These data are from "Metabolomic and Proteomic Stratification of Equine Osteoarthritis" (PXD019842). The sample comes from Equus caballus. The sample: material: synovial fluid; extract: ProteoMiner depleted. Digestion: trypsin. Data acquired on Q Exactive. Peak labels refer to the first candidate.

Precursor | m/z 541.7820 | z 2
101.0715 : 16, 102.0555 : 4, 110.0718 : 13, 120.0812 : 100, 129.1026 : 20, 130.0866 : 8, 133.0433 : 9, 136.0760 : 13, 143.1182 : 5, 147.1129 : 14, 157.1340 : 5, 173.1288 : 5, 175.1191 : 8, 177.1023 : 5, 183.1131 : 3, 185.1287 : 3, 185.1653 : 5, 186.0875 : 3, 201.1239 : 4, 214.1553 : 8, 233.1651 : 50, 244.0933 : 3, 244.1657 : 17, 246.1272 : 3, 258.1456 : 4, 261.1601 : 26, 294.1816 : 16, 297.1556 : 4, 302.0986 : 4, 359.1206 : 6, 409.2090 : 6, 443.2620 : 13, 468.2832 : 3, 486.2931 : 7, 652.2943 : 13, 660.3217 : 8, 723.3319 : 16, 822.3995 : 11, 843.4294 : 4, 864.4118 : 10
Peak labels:
- 147.1129: y1 +K
- 294.1816: y2 +F
- 409.2090: y3 +D
- 652.2943: y6 +GGE
- 723.3319: y7 +A
- 822.3995: y8 +V
- 261.1601: b2 +FL
- 129.1026: y1-H2O
- 130.0866: y1-NH3
- 233.1651: a2
- 186.0875: int(AGG)
- 244.0933: int(GGE)
- 302.0986: int(GED)
- 359.1206: int(GGED)
- 102.0555: E immonium
- 120.0812: F immonium
Proposed peptide: FLVAGGEDFK (high)
Mods: none; Elemental formula: C51H75N11O15; Calculated monoisotopic mass: 1081.5444 Da; Mass error: +4.6 ppm; Protein match: Serine-threonine kinase receptor-associated protein (STRAP, F6T5Q6); Position in protein: 237-246; Protein's organism: Equus caballus; Observed mass: 1081.549 Da; Peptide ends: one end was not made by the enzyme; Stretches of unproven order: F1-L2, G5-E7